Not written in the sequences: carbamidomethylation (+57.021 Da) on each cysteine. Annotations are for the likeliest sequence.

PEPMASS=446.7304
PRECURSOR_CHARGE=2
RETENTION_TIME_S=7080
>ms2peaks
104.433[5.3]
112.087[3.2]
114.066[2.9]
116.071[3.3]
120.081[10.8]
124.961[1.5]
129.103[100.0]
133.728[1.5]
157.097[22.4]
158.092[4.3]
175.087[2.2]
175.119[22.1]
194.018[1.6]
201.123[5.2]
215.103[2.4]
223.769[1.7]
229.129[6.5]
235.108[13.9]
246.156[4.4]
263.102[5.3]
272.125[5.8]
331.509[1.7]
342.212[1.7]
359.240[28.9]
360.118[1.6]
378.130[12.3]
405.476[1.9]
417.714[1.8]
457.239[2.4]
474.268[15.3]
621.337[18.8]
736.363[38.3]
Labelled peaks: 175.119: y1 +R; 246.156: y2 +A; 359.240: y3 +I; 474.268: y4 +D; 621.337: y5 +F; 736.363: y6 +D; 157.097: b2 +GV; 272.125: b3 +D; 158.092: y1-NH3; 229.129: y2-NH3; 342.212: y3-NH3; 457.239: y4-NH3; 129.103: a2; 215.103: internal VD; 235.108: internal DF-CO; 263.102: internal DF; 378.130: internal DFD; 112.087: imm. R-NH3; 120.081: imm. F
Top hit: GVDFDIAR
Estimated confidence: firm
Alternatives: -
PTMs: none | Molecular formula: C39H61N11O13 | Calculated mass: 891.4450 Da | Matched intensity: 91% | Bonds covered: 6 of 7 | Organism: Bordetella bronchiseptica | Measured neutral mass: 891.446 Da | Stretches of unproven order: G1-V2

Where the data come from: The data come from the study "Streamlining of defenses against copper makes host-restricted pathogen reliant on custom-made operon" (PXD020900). Organism(s): Bordetella bronchiseptica. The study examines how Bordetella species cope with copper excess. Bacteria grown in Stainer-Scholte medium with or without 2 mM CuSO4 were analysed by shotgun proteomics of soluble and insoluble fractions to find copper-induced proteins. The sample: material: cells; medium: Stainer-Scholte medium. Proteolysis: trypsin. MS used: Q Exactive.